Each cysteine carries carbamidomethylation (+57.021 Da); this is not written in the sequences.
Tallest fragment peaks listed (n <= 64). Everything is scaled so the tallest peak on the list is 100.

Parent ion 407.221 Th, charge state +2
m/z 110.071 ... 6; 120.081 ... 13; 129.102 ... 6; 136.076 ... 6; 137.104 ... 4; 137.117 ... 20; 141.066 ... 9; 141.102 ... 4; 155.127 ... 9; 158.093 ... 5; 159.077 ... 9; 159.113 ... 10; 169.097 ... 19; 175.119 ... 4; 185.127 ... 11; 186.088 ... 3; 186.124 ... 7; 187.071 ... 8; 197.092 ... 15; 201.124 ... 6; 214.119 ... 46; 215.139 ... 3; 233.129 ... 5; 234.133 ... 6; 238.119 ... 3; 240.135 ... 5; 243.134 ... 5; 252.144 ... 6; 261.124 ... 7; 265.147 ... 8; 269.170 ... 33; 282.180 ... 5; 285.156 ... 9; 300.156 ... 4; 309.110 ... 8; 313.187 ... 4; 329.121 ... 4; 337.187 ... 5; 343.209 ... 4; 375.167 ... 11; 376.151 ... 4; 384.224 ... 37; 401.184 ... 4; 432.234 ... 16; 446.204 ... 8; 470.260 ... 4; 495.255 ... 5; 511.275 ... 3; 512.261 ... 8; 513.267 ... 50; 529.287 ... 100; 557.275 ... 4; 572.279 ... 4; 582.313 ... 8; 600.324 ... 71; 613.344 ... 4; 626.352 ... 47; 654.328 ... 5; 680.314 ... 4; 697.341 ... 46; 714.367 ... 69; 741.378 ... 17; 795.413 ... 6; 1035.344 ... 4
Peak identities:
  155.13 y1 +K[Label:13C(6)15N(2)]
  269.17 y2 +N
  432.23 y3 +Y
  529.29 y4 +P
  265.15 y4^2
  600.32 y5 +A
  714.37 y6 +N
  214.12 b2 +VN
  285.16 b3 +A
  137.12 y1-H2O
  252.14 y2-NH3
  511.28 y4-H2O
  512.26 y4-NH3
  697.34 y6-NH3
  197.09 b2-NH3
  186.12 a2
  141.10 AP-CO internal
  158.09 NA-CO internal
  169.10 AP internal
  186.09 NA internal
  233.13 PY-CO internal
  261.12 PY internal
  375.17 PYN internal
  446.20 NAPY internal
  136.08 Y immonium
Match: VNAPYNK[Label:13C(6)15N(2)] (0.99)
Mods: a heavy SILAC label on K7
Elemental formula: C30[13C]6H56N8[15N]2O11
Calculated monoisotopic mass: 812.4272 Da
Intensity explained: 60%
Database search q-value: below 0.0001
Precursor neutral mass: 812.427 Da
Residues the ladder does not order: none

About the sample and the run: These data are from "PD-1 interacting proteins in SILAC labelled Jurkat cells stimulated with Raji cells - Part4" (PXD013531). The sample was obtained from Homo sapiens. Sample details: strain: Jurkat T cells with heavy-labelled Raji B cells; material: PD-1-OST affinity-purified complexes from cell lysate; extract: Strep-Tactin affinity purification. Digestion: trypsin. Run on Orbitrap Fusion Lumos. Fragments with a clear isotope pattern were recalculated as singly charged ions.